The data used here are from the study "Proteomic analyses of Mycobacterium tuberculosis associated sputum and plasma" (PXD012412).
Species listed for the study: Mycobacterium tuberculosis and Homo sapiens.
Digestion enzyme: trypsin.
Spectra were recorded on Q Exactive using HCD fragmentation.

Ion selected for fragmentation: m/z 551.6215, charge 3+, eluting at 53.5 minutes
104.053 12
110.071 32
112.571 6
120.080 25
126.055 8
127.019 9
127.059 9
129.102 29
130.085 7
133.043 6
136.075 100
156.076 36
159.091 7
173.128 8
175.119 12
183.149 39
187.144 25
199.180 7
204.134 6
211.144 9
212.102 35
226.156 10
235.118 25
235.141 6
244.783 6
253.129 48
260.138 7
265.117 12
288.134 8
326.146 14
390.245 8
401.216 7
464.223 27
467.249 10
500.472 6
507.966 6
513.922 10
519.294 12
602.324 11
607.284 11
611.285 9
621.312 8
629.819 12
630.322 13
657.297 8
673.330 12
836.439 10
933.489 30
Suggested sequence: LPPSPNNPPKFPNPH, near certain
Modified residues: none
Chemical formula: C77H113N21O20
Monoisotopic mass: 1651.8471 Da
Mass error: -2.7 ppm
Bond coverage: 9 of 14
Species: Homo sapiens
Termini: one end was not made by the enzyme
Order not fixed by the main ion series: L1-P2, P5-N7, P9-K10, P12-N13
Identified fragments: imm H = 110.071 | imm F = 120.080 | y1 = 156.076 | a2 = 183.149 | b2 = 211.144 | y2-H2O = 235.118 | y2 = 253.129 | int(PNN) = 326.146 | y4 = 464.223 | y8^2 = 467.249 | int(PPSPNN) = 607.284 | y5 = 611.285 | y11^2 = 629.819 | y11^2+i = 630.322 | y12^2 = 673.330 | y7 = 836.439 | y8 = 933.489